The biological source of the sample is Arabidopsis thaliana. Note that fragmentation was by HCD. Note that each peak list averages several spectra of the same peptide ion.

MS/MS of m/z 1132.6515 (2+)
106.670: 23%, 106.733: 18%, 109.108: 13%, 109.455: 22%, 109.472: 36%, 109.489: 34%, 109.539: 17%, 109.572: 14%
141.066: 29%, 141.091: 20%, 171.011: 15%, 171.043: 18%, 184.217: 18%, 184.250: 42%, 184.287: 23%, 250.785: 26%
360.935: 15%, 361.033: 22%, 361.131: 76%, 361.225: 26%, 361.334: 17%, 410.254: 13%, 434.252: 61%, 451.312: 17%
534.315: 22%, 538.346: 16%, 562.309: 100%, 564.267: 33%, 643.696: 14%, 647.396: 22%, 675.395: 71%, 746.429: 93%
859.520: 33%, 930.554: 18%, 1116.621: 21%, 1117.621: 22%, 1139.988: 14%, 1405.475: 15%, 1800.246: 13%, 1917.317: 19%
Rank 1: [iTRAQ8plex]-EQLALAADVPLTAESK[iTRAQ8plex] (almost certain)
Explained intensity: 43%; Order taken from the database: A7-D8, V9-E14
Fragment ions:
106.670: 23% <?>, 106.733: 18% <?>, 109.108: 13% <?>, 109.455: 22% <?>, 109.472: 36% <?>, 109.489: 34% <?>, 109.539: 17% <?>, 109.572: 14% <?>
141.066: 29% <?>, 141.091: 20% <?>, 171.011: 15% <?>, 171.043: 18% <?>, 184.217: 18% <?>, 184.250: 42% <?>, 184.287: 23% <?>, 250.785: 26% <?>
360.935: 15% <?>, 361.033: 22% <?>, 361.131: 76% <?>, 361.225: 26% <?>, 361.334: 17% <?>, 410.254: 13% <?>, 434.252: 61% <b1>, 451.312: 17% <y1>
534.315: 22% <a2>, 538.346: 16% <y2>, 562.309: 100% <b2>, 564.267: 33% <?>, 643.696: 14% <?>, 647.396: 22% <a3>, 675.395: 71% <b3>, 746.429: 93% <b4>
859.520: 33% <b5>, 930.554: 18% <b6>, 1116.621: 21% <b8>, 1117.621: 22% <b8 13C>, 1139.988: 14% <?>, 1405.475: 15% <?>, 1800.246: 13% <?>, 1917.317: 19% <?>